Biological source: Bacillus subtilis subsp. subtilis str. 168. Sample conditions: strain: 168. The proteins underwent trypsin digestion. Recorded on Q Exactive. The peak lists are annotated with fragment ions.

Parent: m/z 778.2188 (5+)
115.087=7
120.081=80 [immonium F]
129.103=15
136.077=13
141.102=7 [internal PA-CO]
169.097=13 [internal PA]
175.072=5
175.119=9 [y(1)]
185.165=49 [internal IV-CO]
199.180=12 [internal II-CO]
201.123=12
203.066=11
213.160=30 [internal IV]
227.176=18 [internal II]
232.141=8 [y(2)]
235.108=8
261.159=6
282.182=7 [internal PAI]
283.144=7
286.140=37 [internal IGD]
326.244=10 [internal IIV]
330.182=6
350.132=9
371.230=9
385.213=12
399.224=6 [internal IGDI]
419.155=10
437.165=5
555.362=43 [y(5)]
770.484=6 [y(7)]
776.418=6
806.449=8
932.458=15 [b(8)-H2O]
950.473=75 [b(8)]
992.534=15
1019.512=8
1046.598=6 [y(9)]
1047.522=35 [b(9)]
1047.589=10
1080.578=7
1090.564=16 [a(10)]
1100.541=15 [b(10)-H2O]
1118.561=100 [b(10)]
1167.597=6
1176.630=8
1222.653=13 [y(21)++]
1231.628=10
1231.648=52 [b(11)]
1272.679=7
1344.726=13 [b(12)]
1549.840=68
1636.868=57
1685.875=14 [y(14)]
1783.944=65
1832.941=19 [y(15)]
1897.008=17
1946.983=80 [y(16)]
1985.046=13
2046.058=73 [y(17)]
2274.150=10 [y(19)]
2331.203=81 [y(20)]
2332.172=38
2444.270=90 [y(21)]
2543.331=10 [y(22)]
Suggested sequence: VQEHQITNPAIIVIGDIVNFQTHSWFESKPLIGR
How sure: 0.99
Modifications: none | Monoisotopic mass: 3886.0530 Da | Precursor error: +1.2 ppm | Matched intensity: 69% | Bond coverage: 17 of 33 | Source protein: Uroporphyrinogen-III C-methyltransferase (nasF, P42437) | Position in protein: 223-256